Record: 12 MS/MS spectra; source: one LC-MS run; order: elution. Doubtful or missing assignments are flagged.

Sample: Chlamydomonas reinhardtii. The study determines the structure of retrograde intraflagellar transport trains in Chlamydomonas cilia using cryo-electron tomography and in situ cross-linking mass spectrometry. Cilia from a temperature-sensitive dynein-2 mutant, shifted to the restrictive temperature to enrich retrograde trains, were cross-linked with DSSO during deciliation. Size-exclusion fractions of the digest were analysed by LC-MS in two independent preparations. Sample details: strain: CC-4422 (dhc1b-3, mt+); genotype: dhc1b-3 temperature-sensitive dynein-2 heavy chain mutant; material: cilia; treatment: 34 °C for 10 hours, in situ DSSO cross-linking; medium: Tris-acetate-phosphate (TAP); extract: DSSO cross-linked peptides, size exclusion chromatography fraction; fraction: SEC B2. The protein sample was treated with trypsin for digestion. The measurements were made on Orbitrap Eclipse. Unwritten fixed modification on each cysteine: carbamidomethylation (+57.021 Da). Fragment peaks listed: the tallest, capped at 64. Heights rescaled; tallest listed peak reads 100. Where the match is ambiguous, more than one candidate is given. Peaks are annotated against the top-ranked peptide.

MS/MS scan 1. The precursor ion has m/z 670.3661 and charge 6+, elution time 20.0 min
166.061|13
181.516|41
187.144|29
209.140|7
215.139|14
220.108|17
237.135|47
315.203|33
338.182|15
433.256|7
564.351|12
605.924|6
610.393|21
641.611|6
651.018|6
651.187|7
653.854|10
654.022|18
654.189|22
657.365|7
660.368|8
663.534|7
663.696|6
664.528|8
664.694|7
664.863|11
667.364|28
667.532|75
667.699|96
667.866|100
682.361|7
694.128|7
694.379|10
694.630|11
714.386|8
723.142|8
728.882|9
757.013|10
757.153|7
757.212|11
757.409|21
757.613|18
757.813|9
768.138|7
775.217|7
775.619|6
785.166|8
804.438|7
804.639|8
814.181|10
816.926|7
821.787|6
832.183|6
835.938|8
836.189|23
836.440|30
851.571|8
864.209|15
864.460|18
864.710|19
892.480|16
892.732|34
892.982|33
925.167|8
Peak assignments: y3+ 315.203, y6+ 610.393, y8+ 851.571, y24+++ 925.167, y34^6 653.854, b2+ 237.135, b3+ 338.182, b5+ 564.351, b8++ 433.256, b13++ 728.882, b19+++ 714.386, a2+ 209.140, precursor-H2O^6 667.364, precursor-NH3^6 667.532, y34^6 iso1 654.022, y34^6 iso2 654.189, precursor-NH3^6 iso1 667.699, precursor-NH3^6 iso2 667.866
Candidate: VHTILISTQHNPDVTNEKIREDLM(+15.99)EHVIKPVVPAK
Confidence: 0.90
Molecular formula: C177H294N50O54S | Calculated monoisotopic mass: 4016.1517 Da | Precursor mass error: +0.3 ppm | Taxon: Chlamydomonas reinhardtii

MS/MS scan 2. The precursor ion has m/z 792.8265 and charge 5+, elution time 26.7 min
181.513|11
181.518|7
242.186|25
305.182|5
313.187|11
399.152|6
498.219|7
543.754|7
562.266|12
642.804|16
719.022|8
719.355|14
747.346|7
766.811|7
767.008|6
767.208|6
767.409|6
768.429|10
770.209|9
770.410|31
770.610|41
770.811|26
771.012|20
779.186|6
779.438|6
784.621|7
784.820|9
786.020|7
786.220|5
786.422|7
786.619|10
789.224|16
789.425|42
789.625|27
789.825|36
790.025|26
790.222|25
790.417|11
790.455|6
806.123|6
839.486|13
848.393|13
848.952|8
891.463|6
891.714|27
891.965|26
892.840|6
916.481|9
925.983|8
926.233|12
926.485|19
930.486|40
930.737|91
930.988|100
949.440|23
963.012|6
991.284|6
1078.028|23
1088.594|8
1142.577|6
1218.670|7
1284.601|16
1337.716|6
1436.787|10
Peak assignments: y3+ 305.182, y5+ 562.266, y7+ 747.346, y8+ 848.393, y9+ 949.440, y10++ 543.754, y12+ 1284.601, y12++ 642.804, y20++ 1078.028, y20+++ 719.022, y37^5 770.209, b2+ 242.186, b17++ 839.486, b23+++ 768.429, b24+++ 806.123, b26+++ 892.840, precursor-H2O^5 789.224, precursor-NH3^5 789.425, PGDE internal 399.152, PGDEV internal 498.219, y20+++ iso1 719.355, y37^5 iso1 770.410, y37^5 iso2 770.610, y37^5 iso3 770.811, precursor-NH3^5 iso1 789.625, precursor-NH3^5 iso2 789.825, precursor-NH3^5 iso3 790.025
Candidate: IKGVGDVLAGRVEQGVVKPGDEVIFLPTHTTANPCTGK
Confidence: 0.90
Molecular formula: C174H287N49O54S | Calculated monoisotopic mass: 3959.0939 Da | Precursor mass error: +0.6 ppm

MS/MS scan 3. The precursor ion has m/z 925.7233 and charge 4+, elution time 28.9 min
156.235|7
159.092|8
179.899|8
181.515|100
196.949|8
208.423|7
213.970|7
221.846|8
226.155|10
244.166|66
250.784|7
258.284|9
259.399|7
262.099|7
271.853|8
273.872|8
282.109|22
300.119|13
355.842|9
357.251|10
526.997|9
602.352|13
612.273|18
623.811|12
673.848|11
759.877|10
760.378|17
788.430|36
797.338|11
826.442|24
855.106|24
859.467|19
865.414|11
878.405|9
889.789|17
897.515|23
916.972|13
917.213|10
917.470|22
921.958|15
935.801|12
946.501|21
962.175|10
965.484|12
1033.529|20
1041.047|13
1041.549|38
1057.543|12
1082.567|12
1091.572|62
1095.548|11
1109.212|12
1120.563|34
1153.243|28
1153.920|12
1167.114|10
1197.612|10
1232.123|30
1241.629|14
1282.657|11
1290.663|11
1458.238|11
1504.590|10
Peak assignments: y2+ 244.166, y3+ 357.251, y6+ 602.352, y7+ 788.430, y8+ 859.467, y9+ 946.501, y10+ 1033.529, y11+ 1120.563, y15++ 759.877, y21++ 1057.543, b7+ 612.273, b10+ 865.414, b15++ 623.811, b24++ 1041.047, b25++ 1091.572, b27++ 1197.612, b29++ 1290.663, b30+++ 889.789, y2-H2O+ 226.155, y19-H2O++ 921.958, b25-H2O++ 1082.567, b28-H2O++ 1232.123, PDS-H2O internal 282.109, PDS internal 300.119, imm. W 159.092, y15++ iso1 760.378
Candidate: SSGSGHVGPVGPGLGVSGPRPAGLTPDSVSSSAWSSALPK
Confidence: 0.90
Molecular formula: C160H255N47O54 | Calculated monoisotopic mass: 3698.8653 Da | Precursor mass error: -0.3 ppm | Taxon: Chlamydomonas reinhardtii

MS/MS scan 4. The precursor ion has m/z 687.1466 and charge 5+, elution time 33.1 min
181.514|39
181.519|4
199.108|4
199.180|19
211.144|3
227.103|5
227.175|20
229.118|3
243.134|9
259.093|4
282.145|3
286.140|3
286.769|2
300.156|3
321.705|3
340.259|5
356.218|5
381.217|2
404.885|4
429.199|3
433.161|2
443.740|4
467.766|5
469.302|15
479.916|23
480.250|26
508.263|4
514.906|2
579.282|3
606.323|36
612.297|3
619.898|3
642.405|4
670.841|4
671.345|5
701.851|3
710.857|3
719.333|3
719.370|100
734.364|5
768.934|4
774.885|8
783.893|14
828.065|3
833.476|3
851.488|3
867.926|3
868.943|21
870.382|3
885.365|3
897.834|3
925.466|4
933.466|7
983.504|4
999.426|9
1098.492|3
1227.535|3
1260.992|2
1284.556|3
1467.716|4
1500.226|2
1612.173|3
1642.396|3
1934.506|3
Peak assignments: y5+ 642.405, y5++ 321.705, y7++ 443.740, y8++ 508.263, y10++ 606.323, y11++ 670.841, y12++ 719.370, y12+++ 479.916, y13++ 783.893, y15++ 868.943, y16++ 933.466, b2+ 227.175, b3+ 340.259, b4+ 469.302, b8+ 851.488, b13+ 1467.716, y12-NH3++ 710.857, y13-H2O++ 774.885, b8-H2O+ 833.476, a2+ 199.180, EP-CO internal 199.108, PL internal 211.144, EP internal 227.103, EV internal 229.118, IE internal 243.134, EE internal 259.093, PPS internal 282.145, PST internal 286.140, EGL internal 300.156, IIE internal 356.218, EGLE internal 429.199, PPSTTQ internal 612.297, y12+++ iso1 480.250, y11++ iso1 671.345
Candidate: IIIEPPSTTQEEEVEGLEPEPVEEDRPLTR
Confidence: 0.90
Molecular formula: C148H239N37O56 | Calculated monoisotopic mass: 3430.6991 Da | Precursor mass error: -0.7 ppm | Taxon: Chlamydomonas reinhardtii

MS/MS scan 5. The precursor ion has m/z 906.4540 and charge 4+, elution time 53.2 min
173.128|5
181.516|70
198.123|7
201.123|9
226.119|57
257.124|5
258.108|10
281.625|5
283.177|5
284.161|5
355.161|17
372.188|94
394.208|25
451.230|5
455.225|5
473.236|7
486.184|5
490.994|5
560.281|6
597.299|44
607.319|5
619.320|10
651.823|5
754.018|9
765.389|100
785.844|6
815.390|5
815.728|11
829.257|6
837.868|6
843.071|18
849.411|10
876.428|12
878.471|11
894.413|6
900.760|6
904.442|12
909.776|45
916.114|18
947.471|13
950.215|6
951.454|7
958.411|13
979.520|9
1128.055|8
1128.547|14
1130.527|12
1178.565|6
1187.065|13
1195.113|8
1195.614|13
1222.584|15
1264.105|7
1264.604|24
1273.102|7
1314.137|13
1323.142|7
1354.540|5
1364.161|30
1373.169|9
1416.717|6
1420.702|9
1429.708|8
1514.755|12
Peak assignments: y5+ 597.299, y7+ 765.389, y8+ 878.471, y9+ 979.520, b2+ 201.123, b4+ 372.188, b5+ 473.236, b10+ 958.411, b21++ 1130.527, b21+++ 754.018, b22++ 1187.065, b23++ 1222.584, b23+++ 815.390, b24++ 1273.102, b26++ 1373.169, b27++ 1429.708, y2-H2O+ 257.124, y2-NH3+ 258.108, b4-NH3+ 355.161, b5-H2O+ 455.225, b24-H2O++ 1264.105, b24-NH3++ 1264.604, b25-NH3++ 1314.137, b26-H2O++ 1364.161, b27-H2O++ 1420.702, a2+ 173.128, PQ-CO internal 198.123, PQ internal 226.119, PAPQ internal 394.208, PQPQ internal 451.230, PASDD internal 486.184, PAPQPQ internal 619.320, b23+++ iso1 815.728
Candidate: VTGNTPASDDPHHFLSDHFALLATVTLPAPQPQQ
Confidence: 0.90
Molecular formula: C162H244N44O51 | Calculated monoisotopic mass: 3621.7852 Da | Precursor mass error: +0.5 ppm | Taxon: Chlamydomonas reinhardtii

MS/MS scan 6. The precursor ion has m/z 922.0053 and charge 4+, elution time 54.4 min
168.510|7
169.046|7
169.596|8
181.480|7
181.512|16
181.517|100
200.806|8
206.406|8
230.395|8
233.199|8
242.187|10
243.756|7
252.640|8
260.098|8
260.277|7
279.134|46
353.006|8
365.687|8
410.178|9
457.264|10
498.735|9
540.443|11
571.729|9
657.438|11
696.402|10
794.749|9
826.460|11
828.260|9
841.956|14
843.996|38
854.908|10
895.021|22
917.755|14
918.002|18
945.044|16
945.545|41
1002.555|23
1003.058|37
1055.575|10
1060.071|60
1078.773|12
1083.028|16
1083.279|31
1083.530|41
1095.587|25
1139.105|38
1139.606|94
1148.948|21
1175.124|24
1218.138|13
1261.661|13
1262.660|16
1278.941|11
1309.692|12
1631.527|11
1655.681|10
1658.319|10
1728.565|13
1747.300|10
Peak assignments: y8+ 826.460, y16++ 843.996, y18++ 945.044, y19++ 1002.555, y20++ 1060.071, y21++ 1095.587, y22++ 1139.105, y24++ 1218.138, y25++ 1261.661, b2+ 242.187, y26-NH3++ 1309.692, precursor-NH3++++ 917.755, precursor-NH3++++ iso1 918.002, y19++ iso1 1003.058, y22++ iso1 1139.606
Candidate: IKPPSIDLSVLSSASADDTTPNLIRPAVPGGLMPVR
Confidence: 0.90
Molecular formula: C162H274N44O51S | Calculated monoisotopic mass: 3683.9920 Da | Precursor mass error: +0.0 ppm | Taxon: Chlamydomonas reinhardtii

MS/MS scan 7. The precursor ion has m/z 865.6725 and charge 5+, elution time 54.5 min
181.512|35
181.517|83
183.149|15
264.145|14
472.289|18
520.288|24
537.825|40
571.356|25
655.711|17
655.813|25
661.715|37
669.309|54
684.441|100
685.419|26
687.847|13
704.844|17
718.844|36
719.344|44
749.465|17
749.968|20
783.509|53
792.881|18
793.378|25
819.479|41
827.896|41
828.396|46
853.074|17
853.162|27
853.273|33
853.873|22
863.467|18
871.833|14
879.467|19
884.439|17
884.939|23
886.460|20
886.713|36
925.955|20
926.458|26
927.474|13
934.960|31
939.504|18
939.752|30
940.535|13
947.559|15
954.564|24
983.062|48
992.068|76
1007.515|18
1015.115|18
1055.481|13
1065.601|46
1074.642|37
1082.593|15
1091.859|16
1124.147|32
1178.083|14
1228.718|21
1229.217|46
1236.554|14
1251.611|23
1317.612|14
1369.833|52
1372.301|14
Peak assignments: y4+ 472.289, y5+ 571.356, y6+ 684.441, y7+ 783.509, y10+ 1074.642, y10++ 537.825, y13+ 1369.833, y13++ 685.419, y14++ 749.465, y23++ 1228.718, y23+++ 819.479, y24+++ 853.162, b12++ 669.309, b13++ 718.844, b15++ 827.896, b16++ 884.439, b17++ 934.960, b17-H2O++ 925.955, b13++ iso1 719.344, y14++ iso1 749.968, b15++ iso1 828.396, b16++ iso1 884.939, b17-H2O++ iso1 926.458, y23++ iso1 1229.217
Candidate: YM(+15.99)FGPHPIPGSHVFALTPLSMGFVNLKPVVPGHVLVSPLR
Confidence: 0.90
Molecular formula: C205H315N51O48S2 | Calculated monoisotopic mass: 4323.3217 Da | Precursor mass error: +1.0 ppm | Taxon: Chlamydomonas reinhardtii

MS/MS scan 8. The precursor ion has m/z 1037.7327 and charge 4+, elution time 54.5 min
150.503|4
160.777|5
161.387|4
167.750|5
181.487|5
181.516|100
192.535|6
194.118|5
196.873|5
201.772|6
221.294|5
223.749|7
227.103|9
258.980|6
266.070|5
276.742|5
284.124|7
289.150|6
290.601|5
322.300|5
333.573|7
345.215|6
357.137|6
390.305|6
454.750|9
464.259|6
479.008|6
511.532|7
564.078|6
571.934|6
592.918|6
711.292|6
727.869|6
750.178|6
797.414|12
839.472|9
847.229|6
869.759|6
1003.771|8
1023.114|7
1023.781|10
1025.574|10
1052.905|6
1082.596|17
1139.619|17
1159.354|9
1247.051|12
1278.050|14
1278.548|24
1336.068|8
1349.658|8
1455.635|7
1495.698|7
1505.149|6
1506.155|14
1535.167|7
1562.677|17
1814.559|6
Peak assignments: y12+ 1495.698, y21++ 1278.050, y25++ 1505.149, y25+++ 1003.771, b8+ 839.472, b10+ 1025.574, b11+ 1082.596, b12+ 1139.619, b16++ 797.414, b9-H2O++ 454.750, GPE internal 284.124, y21++ iso1 1278.548
Candidate: QSRPLSAVSVGGPELDPEDSMFHTDMPQEVFEIM(+15.99)EAR
Confidence: 0.35
Alternative assignments: QSRPLSAVSVGGPELDPEDSMFHTDM(+15.99)PQEVFEIMEAR [0.20]; QSRPLSAVSVGGPELDPEDSM(+15.99)FHTDMPQEVFEIMEAR [0.05]
These differ only in where the modification sits.

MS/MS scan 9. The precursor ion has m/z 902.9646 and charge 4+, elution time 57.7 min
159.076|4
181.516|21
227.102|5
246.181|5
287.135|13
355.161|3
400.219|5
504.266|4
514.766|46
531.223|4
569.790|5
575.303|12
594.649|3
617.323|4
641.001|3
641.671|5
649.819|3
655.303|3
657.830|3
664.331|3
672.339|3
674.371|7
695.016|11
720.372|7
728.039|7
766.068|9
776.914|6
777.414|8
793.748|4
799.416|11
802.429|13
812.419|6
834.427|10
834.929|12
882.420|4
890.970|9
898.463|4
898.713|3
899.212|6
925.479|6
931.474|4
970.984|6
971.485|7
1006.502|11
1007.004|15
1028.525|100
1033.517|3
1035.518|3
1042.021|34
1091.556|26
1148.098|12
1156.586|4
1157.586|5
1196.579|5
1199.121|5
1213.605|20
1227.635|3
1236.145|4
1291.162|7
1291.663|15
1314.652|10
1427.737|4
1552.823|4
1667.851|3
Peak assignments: y2+ 246.181, y4+ 504.266, y5+ 575.303, y6+ 674.371, y8+ 802.429, y9+ 931.474, y10+ 1028.525, y10++ 514.766, y11+ 1156.586, y12+ 1213.605, y13+ 1314.652, y13++ 657.830, y14+ 1427.737, b6+ 655.303, b13++ 720.372, b14+ 1552.823, b14++ 776.914, b15+ 1667.851, b15++ 834.427, b16++ 890.970, b17++ 970.984, b18++ 1006.502, b19++ 1042.021, b19+++ 695.016, b20++ 1091.556, b20+++ 728.039, b21++ 1148.098, b24++ 1291.162, y11-H2O++ 569.790, y12-NH3+ 1196.579, b19-NH3++ 1033.517, precursor-H2O++++ 898.463, precursor-NH3++++ 898.713, TG internal 159.076, PE internal 227.102, TGQ internal 287.135, QPE internal 355.161, LTGQ internal 400.219, b14++ iso1 777.414, b15++ iso1 834.929, b17++ iso1 971.485, b18++ iso1 1007.004, y11+ iso1 1157.586, b24++ iso1 1291.663
Candidate: SESLHTSLKDLDLLDLCAAVLTGQPEGAVAEEVK
Confidence: 0.99
Molecular formula: C155H258N40O56S | Calculated monoisotopic mass: 3607.8291 Da | Precursor mass error: +0.1 ppm | Taxon: Chlamydomonas reinhardtii

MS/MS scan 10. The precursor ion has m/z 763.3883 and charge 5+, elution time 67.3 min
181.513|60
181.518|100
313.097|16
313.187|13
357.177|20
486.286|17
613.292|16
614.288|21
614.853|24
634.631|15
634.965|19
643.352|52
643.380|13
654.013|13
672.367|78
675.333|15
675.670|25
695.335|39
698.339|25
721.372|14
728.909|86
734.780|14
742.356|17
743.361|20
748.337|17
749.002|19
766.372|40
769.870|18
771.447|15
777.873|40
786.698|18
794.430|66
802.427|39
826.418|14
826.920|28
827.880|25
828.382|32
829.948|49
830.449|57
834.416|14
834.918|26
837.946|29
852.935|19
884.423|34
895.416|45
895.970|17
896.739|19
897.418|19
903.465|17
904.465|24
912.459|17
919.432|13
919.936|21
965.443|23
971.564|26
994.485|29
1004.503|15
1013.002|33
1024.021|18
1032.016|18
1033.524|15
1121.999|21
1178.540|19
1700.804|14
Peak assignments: y7+ 643.352, y8+ 771.447, y10+ 971.564, y10++ 486.286, y13++ 614.853, y14++ 672.367, y15++ 728.909, y16++ 794.430, y17++ 829.948, y21++ 1024.021, b14++ 742.356, b15++ 777.873, b16++ 834.416, b18++ 912.459, LAGA internal 313.187, NEL internal 357.177, y17++ iso1 830.449, b16++ iso1 834.918
Candidate: IGHLGNM(+15.99)NELM(+15.99)LAGALVGAEMAMIDSGISIKPGSGVAR
Confidence: 0.35
Alternative assignments: IGHLGNMNELM(+15.99)LAGALVGAEMAM(+15.99)IDSGISIKPGSGVAR [0.15]; IGHLGNMNELM(+15.99)LAGALVGAEM(+15.99)AMIDSGISIKPGSGVAR [0.15]; IGHLGNM(+15.99)NELMLAGALVGAEMAM(+15.99)IDSGISIKPGSGVAR [0.10]
These differ only in where the modification sits.
Probably mixed in: STHEDKEFVHIAMELCAGGELFDSIVEAGNFTEK/5 at m/z 762.96, with y6+ 695.335, y7+ 766.372, y8+ 895.416, y9+ 994.485

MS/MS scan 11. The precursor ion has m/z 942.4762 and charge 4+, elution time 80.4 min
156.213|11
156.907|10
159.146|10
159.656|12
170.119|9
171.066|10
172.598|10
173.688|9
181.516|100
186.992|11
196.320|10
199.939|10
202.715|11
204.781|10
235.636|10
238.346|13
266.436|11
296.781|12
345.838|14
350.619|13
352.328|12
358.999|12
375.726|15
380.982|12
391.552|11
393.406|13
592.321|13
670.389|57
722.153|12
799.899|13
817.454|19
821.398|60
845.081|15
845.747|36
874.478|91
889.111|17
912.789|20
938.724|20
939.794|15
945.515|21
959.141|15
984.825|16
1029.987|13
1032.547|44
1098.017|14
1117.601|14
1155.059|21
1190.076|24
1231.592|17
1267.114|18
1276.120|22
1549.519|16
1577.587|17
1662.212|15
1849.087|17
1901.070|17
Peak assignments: y6+ 670.389, y7+ 817.454, y8+ 874.478, y9+ 945.515, y10+ 1032.547, b12+ 1231.592, b21++ 1098.017, b23++ 1190.076, b25++ 1276.120, b25-H2O++ 1267.114
Candidate: VAAAFDGNELKDDVDPHTLADIATALASAGFPGEVIR
Confidence: 0.90
Molecular formula: C166H260N44O56 | Calculated monoisotopic mass: 3765.8850 Da | Precursor mass error: -2.5 ppm | Taxon: Chlamydomonas reinhardtii

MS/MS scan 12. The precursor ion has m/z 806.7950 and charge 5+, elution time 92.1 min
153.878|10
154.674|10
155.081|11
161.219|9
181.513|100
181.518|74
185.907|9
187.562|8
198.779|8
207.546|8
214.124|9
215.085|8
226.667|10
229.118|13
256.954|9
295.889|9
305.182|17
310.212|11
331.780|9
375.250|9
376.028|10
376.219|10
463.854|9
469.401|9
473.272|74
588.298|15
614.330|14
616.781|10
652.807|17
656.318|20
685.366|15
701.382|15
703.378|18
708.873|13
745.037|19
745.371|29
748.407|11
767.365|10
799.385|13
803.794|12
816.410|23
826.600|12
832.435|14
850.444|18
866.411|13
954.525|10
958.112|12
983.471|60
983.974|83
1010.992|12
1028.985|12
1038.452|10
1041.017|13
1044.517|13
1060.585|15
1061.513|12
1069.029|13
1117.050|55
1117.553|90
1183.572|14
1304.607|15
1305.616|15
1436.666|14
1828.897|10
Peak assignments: y3+ 305.182, y4+ 376.219, y5+ 473.272, y6+ 588.298, y7+ 701.382, y8+ 816.410, y10+ 1044.517, y17++ 983.471, y20++ 1117.050, y20+++ 745.037, b8+ 703.378, b9+ 850.444, b11+ 1060.585, y8-NH3+ 799.385, b8-H2O+ 685.366, b9-H2O+ 832.435, PLV internal 310.212, y20+++ iso1 745.371, y17++ iso1 983.974, y20++ iso1 1117.553
Candidate: ASVGAGFLFPLVGSMMTMPGLPTRPCFYDIDIDPATGK
Confidence: 0.90
Molecular formula: C182H281N43O52S4 | Calculated monoisotopic mass: 4028.9549 Da | Precursor mass error: -4.0 ppm | Taxon: Chlamydomonas reinhardtii